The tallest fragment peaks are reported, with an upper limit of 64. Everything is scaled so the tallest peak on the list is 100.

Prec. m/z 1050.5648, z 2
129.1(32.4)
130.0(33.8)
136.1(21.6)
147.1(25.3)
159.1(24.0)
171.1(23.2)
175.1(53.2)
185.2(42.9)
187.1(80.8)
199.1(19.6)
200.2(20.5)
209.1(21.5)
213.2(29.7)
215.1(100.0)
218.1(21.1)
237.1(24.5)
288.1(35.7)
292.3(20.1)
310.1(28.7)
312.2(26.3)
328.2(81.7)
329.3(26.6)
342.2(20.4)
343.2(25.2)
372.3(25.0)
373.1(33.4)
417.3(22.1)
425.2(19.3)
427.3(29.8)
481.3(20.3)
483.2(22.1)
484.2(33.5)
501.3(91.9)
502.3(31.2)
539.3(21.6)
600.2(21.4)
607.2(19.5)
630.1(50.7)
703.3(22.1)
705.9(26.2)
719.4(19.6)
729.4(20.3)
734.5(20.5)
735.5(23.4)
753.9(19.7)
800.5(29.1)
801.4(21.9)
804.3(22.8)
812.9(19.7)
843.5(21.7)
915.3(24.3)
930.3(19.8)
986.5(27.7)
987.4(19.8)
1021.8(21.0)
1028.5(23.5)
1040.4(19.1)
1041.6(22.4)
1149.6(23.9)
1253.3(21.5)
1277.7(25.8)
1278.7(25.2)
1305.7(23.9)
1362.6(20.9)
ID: TLLVEGPIQYDAAVEPSVAK 0.99
Modifications: none | Mass error: +0.0 ppm | Share of listed intensity explained: 39% | Neutral mass: 2099.115 Da | Order taken from the database: T1-L2, E5-I8, D11-A12, V14-E15, P16-V18
Fragment ions: [(129.1, "y(1)-H2O"), (136.1, "immonium Y"), (147.1, "y(1)"), (187.1, "a(2)"), (200.2, "y(2)-H2O"), (215.1, "b(2)"), (218.1, "y(2)"), (328.2, "b(3)"), (427.3, "b(4)"), (501.3, "y(5)"), (502.3, "y(5) 13C"), (729.4, "y(7)"), (800.5, "y(8)"), (986.5, "y(10)"), (987.4, "y(10) 13C"), (1041.6, "prec-H2O++"), (1149.6, "y(11)"), (1277.7, "y(12)"), (1278.7, "y(12) 13C")]

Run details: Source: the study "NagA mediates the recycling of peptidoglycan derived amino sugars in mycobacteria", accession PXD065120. In terms of species, the sample is from Mycolicibacterium smegmatis. Conditions of this sample: material: whole cells; medium: Middlebrook 7H9; time: mid-exponential phase (OD600 0.8); genotype: nagA deletion mutant. The enzyme used for digestion was trypsin. Which instrument? Orbitrap Fusion. The fragment scans are low resolution (about ±0.5 m/z).